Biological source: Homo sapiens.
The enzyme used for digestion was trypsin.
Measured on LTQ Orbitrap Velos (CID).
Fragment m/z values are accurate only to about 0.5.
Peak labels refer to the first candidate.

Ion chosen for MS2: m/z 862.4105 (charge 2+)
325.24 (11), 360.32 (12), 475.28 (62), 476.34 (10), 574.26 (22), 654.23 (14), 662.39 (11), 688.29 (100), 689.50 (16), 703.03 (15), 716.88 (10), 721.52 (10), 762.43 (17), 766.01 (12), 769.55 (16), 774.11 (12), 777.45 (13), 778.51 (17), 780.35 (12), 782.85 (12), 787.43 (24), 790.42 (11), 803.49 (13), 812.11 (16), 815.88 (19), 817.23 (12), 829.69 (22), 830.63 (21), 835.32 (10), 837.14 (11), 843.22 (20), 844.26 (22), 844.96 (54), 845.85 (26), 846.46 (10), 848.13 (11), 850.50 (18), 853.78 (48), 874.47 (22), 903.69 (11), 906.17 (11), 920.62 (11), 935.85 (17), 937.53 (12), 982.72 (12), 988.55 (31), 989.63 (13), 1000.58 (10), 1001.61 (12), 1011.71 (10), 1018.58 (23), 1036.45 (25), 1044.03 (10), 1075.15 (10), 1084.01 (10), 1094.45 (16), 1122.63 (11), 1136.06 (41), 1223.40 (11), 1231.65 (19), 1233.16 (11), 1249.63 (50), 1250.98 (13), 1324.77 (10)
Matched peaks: 360.32 = y3 | 475.28 = y4 | 476.34 = y4 M+1 | 574.26 = y5 | 662.39 = y12^2 | 688.29 = y6 | 777.45 = y14^2 | 787.43 = y7 | 850.50 = b8 | 853.78 = precursor-H2O^2 | 874.47 = y8 | 937.53 = b9 | 988.55 = y9 | 989.63 = y9 M+1 | 1018.58 = b10-H2O | 1036.45 = b10 | 1231.65 = b12-H2O | 1249.63 = b12
Top candidate: AVTETSFNSVNVN[Deamidated]GQR
Certainty: strong, 90%
Alternatives: AVTETSFNSVNVNGQ[Deamidated]R (very weak, 5%)
Modified residues: deamidation on N13; Error: -6.3 ppm; Matched intensity: 43%; Backbone bonds with an ion: 9 of 15; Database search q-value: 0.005; Protein's organism: Homo sapiens; Observed mass: 1722.806 Da; Order taken from the database: A1-V2, T3-E4, T5-F7, G14-R16